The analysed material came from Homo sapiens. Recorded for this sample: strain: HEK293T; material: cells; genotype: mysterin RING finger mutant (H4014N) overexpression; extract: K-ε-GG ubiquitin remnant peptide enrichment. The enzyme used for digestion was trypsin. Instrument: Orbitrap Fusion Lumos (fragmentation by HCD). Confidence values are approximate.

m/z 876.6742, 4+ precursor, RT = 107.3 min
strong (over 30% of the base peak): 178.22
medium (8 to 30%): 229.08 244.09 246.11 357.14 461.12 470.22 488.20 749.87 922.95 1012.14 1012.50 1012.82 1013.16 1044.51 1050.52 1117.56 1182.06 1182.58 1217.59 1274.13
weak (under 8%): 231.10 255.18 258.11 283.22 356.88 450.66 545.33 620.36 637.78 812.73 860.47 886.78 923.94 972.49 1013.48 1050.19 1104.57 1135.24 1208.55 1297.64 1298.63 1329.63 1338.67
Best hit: [Acetyl]-ADQLTEEQIAEFK[GG]EAFSLFDKDGDGTITTK, 0.75; else [Acetyl]-ADQLTEEQIAEFKEAFSLFDK[GG]DGDGTITTK, 0.10
Same sequence; the site is what is uncertain.
Species: Homo sapiens
Measured neutral mass: 3502.668 Da
Peak labels for the leading candidate:
620.36 y6
1297.64 y12
922.95 y17++
1117.56 y19++
1182.06 y20++
1217.59 y21++
1274.13 y22++
1012.14 y26+++
229.08 b2
357.14 b3
470.22 b4
545.33 y5-H2O
1329.63 y23-NH3++
488.20 int. TEEQ
1298.63 y12 M+1